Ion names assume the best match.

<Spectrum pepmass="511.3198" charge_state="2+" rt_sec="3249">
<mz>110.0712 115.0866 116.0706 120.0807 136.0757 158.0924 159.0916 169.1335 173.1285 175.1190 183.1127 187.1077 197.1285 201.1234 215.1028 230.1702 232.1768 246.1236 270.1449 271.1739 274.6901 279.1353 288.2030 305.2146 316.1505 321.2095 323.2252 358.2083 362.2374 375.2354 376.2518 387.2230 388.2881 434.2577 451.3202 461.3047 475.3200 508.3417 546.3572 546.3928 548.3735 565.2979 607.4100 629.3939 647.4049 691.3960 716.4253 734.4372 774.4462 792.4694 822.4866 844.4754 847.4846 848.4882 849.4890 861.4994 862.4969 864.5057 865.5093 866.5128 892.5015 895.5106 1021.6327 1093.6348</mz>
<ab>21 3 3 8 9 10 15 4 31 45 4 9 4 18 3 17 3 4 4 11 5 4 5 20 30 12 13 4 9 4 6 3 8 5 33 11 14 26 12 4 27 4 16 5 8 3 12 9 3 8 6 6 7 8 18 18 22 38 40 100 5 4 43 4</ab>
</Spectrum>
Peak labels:
mz,ion
175.1190,y(1) +R
288.2030,y(2) +L
375.2354,y(3) +S
362.2374,b(1) +[TMTpro]-G
475.3200,b(2) +L
546.3572,b(3) +A
647.4049,b(4) +T
734.4372,b(5) +S
158.0924,y(1)-NH3
271.1739,y(2)-NH3
358.2083,y(3)-NH3
629.3939,b(4)-H2O
716.4253,b(5)-H2O
1021.6327,parent
305.2146,cleaved tag
Peptide candidates:
* [TMTpro]-GLATSLR | 99%
Modifications: a TMTpro tag on the N-terminus; Calculated mass: 1020.6252 Da; Precursor error: -0.2 ppm; Share of listed intensity explained: 24%; Bonds covered: 6 of 6; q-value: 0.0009; Source protein: Spartin (Spart, Q8R1X6); Residues whose order the peaks leave open: none

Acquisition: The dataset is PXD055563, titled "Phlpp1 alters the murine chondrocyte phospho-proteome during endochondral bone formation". The analysed material came from Mus musculus. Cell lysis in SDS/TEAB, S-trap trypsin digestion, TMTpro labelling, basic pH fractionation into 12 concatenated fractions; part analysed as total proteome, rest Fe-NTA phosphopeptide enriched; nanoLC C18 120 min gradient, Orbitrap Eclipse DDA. Experimental condition: material: chondrocytes; extract: total protein (unenriched); fraction: 08. Digestion enzyme: trypsin.